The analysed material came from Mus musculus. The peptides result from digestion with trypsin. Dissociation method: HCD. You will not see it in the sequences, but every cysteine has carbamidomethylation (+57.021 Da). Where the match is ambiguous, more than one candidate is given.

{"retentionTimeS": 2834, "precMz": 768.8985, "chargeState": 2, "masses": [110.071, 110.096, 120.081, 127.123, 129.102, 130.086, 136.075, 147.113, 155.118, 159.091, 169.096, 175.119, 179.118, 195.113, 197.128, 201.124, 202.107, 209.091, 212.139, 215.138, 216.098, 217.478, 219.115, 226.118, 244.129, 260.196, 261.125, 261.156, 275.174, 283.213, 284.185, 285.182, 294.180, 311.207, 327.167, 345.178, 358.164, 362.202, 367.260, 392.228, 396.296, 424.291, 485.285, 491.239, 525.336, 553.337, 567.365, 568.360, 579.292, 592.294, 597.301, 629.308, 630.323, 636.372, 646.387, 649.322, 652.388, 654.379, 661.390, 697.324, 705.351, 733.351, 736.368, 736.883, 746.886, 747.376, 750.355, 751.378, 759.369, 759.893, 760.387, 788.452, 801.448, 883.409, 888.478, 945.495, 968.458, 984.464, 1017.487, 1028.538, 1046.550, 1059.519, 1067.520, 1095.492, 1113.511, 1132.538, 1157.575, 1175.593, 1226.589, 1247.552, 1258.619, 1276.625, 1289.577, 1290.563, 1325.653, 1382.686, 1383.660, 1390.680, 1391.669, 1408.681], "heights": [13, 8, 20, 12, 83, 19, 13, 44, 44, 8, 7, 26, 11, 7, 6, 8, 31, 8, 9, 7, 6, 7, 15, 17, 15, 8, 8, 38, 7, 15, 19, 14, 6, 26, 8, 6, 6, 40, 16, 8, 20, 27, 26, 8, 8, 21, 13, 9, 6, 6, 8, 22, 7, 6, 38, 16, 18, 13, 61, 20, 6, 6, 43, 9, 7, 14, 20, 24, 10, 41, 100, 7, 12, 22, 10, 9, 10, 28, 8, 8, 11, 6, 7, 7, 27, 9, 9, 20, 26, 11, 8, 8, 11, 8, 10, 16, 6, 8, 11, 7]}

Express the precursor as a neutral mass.
The expression (m/z − 1.00728) × 2 evaluates to 1535.782 Da.

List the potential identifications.
(+26.02)-KGVLETFSGTETNK
ID confidence: strong

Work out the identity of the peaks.
120.081  immonium F
127.123  a1
129.102  y1-H2O
130.086  y1-NH3
147.113  y1
155.118  b1
195.113  b2-NH3
212.139  b2
216.098  internal TN
244.129  y2-NH3
261.156  y2
283.213  a3
294.180  b3-NH3
311.207  b3
345.178  y3-NH3
362.202  y3
392.228  b7-H2O++
396.296  a4
424.291  b4
491.239  y4
525.336  a5
553.337  b5
579.292  b11-H2O++
592.294  y5
636.372  b6-H2O
649.322  y6
654.379  b6
759.893  precursor-H2O++
760.387  precursor-NH3++
801.448  b7
883.409  y8
888.478  b8
945.495  b9
984.464  y9
1028.538  b10-H2O
1046.550  b10
1095.492  y10-H2O
1113.511  y10
1157.575  b11-H2O
1175.593  b11
1226.589  y11
1258.619  b12-H2O
1276.625  b12
1325.653  y12
1382.686  y13
1390.680  b13

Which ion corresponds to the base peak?
The peak at m/z 760.387 is assigned to precursor-NH3++, which represents the whole peptide after loss of ammonia.

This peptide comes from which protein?
GTP:AMP phosphotransferase AK3, mitochondrial (Ak3, Q9WTP7), residues 190 to 203.

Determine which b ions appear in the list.
b1, b2, b3, b4, b5, b6, b7, b8, b9, b10, b11, b12 and b13.